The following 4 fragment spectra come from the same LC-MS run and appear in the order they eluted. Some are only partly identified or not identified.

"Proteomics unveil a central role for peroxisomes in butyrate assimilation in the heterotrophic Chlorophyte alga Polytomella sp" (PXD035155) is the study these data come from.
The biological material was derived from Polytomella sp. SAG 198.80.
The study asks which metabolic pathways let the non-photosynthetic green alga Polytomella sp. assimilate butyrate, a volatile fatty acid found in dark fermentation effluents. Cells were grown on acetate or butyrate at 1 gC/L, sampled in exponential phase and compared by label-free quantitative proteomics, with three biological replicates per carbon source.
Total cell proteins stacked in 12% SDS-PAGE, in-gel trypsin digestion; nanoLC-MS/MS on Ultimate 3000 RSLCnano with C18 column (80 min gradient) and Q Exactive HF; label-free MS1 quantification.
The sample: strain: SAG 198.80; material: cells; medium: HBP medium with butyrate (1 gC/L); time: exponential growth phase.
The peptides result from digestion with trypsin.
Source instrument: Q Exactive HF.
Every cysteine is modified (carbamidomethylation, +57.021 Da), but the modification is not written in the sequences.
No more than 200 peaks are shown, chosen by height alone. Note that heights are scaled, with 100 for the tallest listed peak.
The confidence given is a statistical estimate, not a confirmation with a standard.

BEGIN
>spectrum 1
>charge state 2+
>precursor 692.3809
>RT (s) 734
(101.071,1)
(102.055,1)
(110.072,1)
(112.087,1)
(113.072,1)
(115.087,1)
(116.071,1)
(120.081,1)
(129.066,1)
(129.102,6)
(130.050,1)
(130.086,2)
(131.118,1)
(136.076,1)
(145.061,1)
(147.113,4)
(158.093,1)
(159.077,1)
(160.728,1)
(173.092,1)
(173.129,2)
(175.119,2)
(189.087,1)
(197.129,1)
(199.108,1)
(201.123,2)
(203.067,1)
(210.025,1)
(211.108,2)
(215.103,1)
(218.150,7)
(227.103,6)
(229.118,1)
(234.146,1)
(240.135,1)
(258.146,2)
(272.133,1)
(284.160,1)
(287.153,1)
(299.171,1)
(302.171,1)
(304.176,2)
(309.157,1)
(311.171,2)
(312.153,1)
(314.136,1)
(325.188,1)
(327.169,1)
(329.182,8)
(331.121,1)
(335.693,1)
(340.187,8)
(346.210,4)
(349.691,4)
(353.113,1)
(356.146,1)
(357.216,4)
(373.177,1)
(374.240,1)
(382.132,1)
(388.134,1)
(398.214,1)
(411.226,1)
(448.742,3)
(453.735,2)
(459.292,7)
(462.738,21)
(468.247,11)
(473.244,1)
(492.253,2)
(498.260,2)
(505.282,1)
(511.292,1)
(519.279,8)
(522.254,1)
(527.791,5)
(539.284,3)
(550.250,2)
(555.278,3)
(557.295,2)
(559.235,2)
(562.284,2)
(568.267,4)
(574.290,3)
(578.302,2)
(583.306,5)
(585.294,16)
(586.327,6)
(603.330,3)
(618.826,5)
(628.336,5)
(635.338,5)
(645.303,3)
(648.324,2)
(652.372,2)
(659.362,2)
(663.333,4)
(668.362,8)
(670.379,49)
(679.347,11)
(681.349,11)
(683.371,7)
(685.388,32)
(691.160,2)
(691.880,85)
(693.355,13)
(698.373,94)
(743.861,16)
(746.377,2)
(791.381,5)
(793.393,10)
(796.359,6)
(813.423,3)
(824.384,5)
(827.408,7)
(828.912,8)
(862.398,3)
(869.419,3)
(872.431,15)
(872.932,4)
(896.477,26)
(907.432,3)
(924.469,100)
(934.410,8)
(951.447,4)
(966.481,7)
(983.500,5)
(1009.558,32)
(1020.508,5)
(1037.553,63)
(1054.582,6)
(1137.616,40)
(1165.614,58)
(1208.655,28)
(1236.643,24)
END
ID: FRGHSIPELQAK picked at isotope +1 (99%)
Monoisotopic mass: 1381.7466 Da
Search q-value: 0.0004
Neutral mass: 1382.747 Da (M+1 peak)
Assignments:
- 101.071: Q immonium
- 102.055: E immonium
- 110.072: H immonium
- 112.087: R-NH3 immonium
- 120.081: F immonium
- 129.102: y1-H2O
- 130.086: y1-NH3
- 147.113: y1
- 199.108: int. PE-CO
- 201.123: y2-NH3
- 218.150: y2
- 227.103: int. PE
- 287.153: b2-NH3
- 304.176: b2
- 329.182: y3-NH3
- 340.187: int. IPE
- 346.210: y3
- 349.691: b6^2
- 398.214: b7^2
- 453.735: b8-H2O^2
- 459.292: y4
- 462.738: b8^2
- 468.247: int. PELQ
- 498.260: b4
- 519.279: b9^2
- 539.284: int. PELQA
- 557.295: a5
- 568.267: b5-NH3
- 583.306: b10^2
- 585.294: b5
- 618.826: b11^2
- 668.362: y6-NH3
- 670.379: a6
- 681.349: b6-NH3
- 683.371: precursor-NH3^2
- 685.388: y6
- 691.880: precursor^2
- 698.373: b6
- 896.477: a8
- 924.469: b8
- 1009.558: a9
- 1037.553: b9
- 1137.616: a10
- 1165.614: b10
- 1208.655: a11
- 1236.643: b11

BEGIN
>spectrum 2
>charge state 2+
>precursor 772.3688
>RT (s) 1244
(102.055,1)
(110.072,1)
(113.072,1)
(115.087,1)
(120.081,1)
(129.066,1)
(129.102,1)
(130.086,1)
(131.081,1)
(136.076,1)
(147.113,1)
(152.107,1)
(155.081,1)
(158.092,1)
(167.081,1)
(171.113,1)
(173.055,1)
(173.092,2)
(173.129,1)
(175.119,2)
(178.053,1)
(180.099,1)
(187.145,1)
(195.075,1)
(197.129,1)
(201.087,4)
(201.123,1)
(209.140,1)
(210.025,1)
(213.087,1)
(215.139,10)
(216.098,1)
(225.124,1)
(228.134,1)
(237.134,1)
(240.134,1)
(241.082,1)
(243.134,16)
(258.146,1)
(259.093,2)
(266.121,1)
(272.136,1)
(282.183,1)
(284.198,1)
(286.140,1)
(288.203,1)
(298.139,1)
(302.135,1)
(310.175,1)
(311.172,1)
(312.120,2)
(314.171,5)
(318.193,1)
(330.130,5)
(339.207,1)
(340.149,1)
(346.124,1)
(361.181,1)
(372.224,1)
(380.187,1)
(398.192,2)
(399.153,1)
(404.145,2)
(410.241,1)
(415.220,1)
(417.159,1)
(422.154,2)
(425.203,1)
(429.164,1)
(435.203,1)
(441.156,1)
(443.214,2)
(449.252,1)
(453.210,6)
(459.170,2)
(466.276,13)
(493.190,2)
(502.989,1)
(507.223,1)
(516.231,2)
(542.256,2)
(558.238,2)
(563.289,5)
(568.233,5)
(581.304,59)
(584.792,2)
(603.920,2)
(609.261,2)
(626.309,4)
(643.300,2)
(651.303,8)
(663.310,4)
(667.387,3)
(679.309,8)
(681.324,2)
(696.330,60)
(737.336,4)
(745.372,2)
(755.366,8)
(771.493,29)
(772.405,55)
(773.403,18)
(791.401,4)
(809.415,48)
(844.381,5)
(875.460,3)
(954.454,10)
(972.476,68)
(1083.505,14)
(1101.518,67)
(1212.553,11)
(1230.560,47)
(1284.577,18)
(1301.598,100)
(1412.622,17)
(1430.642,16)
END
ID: LEAEEYLN(deam)DRYK (99%)
Monoisotopic mass: 1542.7202 Da
Mass error: +1.8 ppm
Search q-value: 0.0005
Neutral mass: 1542.723 Da
Assignments:
- 102.055: E immonium
- 129.102: y1-H2O
- 130.086: y1-NH3
- 136.076: Y immonium
- 147.113: y1
- 173.092: int. EA-CO
- 201.087: int. EA
- 215.139: a2
- 225.124: b2-H2O
- 241.082: int. EE-H2O
- 243.134: b2
- 259.093: int. EE
- 272.136: int. DR
- 310.175: y2
- 312.120: int. EAE-H2O
- 314.171: b3
- 330.130: int. EAE
- 404.145: int. EEY-H2O
- 415.220: a4
- 422.154: int. EEY
- 425.203: b4-H2O
- 443.214: b4
- 449.252: y3-NH3
- 459.170: int. EAEE
- 466.276: y3
- 493.190: int. AEEY
- 542.256: y8-H2O^2
- 563.289: y4-H2O
- 581.304: y4
- 651.303: y10^2
- 679.309: y5-NH3
- 696.330: y5
- 791.401: y6-H2O
- 809.415: y6
- 972.476: y7
- 1083.505: y8-H2O
- 1101.518: y8
- 1212.553: y9-H2O
- 1230.560: y9
- 1284.577: y10-NH3
- 1301.598: y10
- 1412.622: y11-H2O
- 1430.642: y11

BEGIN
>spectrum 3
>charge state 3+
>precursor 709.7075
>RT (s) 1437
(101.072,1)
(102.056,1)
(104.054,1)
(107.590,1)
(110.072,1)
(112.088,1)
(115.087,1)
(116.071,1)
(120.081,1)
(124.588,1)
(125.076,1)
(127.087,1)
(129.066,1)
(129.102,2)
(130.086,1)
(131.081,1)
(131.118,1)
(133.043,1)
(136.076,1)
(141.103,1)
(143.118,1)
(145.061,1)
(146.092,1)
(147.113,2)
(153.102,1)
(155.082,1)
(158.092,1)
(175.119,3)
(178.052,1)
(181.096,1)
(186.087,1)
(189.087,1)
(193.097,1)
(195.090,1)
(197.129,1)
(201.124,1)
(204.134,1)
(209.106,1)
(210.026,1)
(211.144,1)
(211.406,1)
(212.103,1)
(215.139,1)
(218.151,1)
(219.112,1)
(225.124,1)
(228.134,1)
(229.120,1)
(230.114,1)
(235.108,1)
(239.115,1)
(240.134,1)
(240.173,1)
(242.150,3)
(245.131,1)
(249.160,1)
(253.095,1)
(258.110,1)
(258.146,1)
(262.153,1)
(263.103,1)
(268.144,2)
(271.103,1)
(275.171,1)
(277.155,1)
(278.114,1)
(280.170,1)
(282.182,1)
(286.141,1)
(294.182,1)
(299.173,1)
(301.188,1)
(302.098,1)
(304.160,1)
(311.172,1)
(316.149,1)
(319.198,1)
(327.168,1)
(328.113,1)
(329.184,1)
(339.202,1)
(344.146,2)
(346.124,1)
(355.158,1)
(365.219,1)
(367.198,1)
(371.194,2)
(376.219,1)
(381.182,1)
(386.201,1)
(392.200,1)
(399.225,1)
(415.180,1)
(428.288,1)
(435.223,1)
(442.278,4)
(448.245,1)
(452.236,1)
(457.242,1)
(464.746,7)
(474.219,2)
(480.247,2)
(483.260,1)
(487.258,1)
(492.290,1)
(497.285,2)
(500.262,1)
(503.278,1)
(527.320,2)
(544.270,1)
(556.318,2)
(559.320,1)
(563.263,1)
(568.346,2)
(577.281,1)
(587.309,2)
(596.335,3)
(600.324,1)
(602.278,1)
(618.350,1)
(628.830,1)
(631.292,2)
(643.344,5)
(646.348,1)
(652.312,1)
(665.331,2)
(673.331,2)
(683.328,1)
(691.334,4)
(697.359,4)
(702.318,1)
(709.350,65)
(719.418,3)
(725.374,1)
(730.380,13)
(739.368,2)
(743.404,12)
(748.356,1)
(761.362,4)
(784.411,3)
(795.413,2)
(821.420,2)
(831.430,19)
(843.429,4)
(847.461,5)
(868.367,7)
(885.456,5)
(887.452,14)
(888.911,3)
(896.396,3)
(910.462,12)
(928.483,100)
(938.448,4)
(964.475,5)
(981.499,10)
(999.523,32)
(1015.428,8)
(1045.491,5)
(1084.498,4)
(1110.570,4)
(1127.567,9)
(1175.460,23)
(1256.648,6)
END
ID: IQELGQSIGQSHMLVQGATK picked at isotope +2 (75%); or anything else (25%)
Neutral mass: 2126.101 Da (M+2 peak)
Assignments:
- 101.072: Q immonium
- 102.056: E immonium
- 104.054: M immonium
- 110.072: H immonium
- 116.071: y2-NH3^2
- 129.102: y1-H2O
- 130.086: y1-NH3
- 147.113: y1
- 225.124: b2-NH3
- 242.150: b2
- 301.188: y3-H2O
- 319.198: y3
- 371.194: b3
- 376.219: y4
- 487.258: y5-NH3
- 600.324: y11^2
- 628.830: y12^2
- 739.368: b7-NH3
- 784.411: y15-NH3^2
- 821.420: y16^2
- 847.461: y8
- 981.499: b19-NH3^2
- 1256.648: y12

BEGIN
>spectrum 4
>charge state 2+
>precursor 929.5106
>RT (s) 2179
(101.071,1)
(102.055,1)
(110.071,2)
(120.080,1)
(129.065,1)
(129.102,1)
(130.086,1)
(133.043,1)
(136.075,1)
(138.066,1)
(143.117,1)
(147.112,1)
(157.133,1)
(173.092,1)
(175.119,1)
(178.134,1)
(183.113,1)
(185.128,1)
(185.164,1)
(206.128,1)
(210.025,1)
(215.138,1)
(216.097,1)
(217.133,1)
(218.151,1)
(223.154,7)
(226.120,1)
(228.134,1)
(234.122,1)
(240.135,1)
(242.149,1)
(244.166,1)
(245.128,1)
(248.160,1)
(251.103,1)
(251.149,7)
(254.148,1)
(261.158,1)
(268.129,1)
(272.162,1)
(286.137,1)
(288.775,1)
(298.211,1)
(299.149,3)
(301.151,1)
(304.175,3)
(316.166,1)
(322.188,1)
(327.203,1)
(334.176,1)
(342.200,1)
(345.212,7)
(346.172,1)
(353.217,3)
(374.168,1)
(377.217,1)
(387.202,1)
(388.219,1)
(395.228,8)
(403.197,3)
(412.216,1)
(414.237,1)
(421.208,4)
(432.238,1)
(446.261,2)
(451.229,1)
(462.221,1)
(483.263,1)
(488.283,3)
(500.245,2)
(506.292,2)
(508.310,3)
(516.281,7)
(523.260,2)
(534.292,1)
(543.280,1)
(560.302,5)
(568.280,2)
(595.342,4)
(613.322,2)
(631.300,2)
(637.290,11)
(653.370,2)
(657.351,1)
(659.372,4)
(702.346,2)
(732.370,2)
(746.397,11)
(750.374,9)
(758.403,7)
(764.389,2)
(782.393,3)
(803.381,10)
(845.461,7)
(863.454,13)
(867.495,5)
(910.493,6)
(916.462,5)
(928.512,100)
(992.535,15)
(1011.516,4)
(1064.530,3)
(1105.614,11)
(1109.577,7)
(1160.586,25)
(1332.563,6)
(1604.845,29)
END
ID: HLAEADIIFVSVNTPTK picked at isotope +3 (99%)
Monoisotopic mass: 1853.9887 Da
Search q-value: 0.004
Neutral mass: 1857.007 Da (M+3 peak)
Assignments:
- 102.055: E immonium
- 110.071: H immonium
- 120.080: F immonium
- 129.102: y1-H2O
- 130.086: y1-NH3
- 147.112: y1
- 157.133: int. LA-CO
- 185.128: int. LA
- 216.097: int. NT
- 223.154: a2
- 248.160: y2
- 251.149: b2
- 261.158: int. IF
- 301.151: int. SVN
- 304.175: b3-H2O
- 316.166: int. FVS-H2O
- 322.188: b3
- 327.203: y3-H2O
- 334.176: int. FVS
- 342.200: int. DII
- 345.212: y3
- 412.216: int. VNTP
- 414.237: y8-H2O^2
- 432.238: b8^2
- 446.261: y4
- 451.229: b4
- 543.280: y5-NH3
- 560.302: y5
- 637.290: b6
- 659.372: y6
- 732.370: b7-H2O
- 746.397: y7
- 750.374: b7
- 758.403: y14-H2O^2
- 845.461: y8
- 863.454: b8
- 992.535: y9
- 1105.614: y10
- 1109.577: b10
- 1604.845: y15